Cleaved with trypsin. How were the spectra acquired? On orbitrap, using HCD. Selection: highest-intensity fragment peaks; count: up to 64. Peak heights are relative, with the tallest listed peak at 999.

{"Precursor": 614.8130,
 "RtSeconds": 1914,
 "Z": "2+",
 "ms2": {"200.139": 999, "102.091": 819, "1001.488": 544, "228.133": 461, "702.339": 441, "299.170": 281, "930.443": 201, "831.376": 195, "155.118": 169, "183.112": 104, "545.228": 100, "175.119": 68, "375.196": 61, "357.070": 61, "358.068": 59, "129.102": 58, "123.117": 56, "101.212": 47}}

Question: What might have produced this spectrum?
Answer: NIAVQ(+0.98)PTEEAR
Posterior probability: 99%
Close rivals: none

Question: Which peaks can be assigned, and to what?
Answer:
m/z 175.119: y1
m/z 200.139: a2
m/z 228.133: b2
m/z 299.170: b3
m/z 375.196: y3
m/z 702.339: y6
m/z 831.376: y7
m/z 930.443: y8
m/z 1001.488: y9

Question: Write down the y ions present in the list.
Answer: y1, y3, y6, y7, y8 and y9.

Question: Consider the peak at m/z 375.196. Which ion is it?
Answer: For m/z 375.196, the assignment is y3: the last 3 residues (EAR), charge 1+.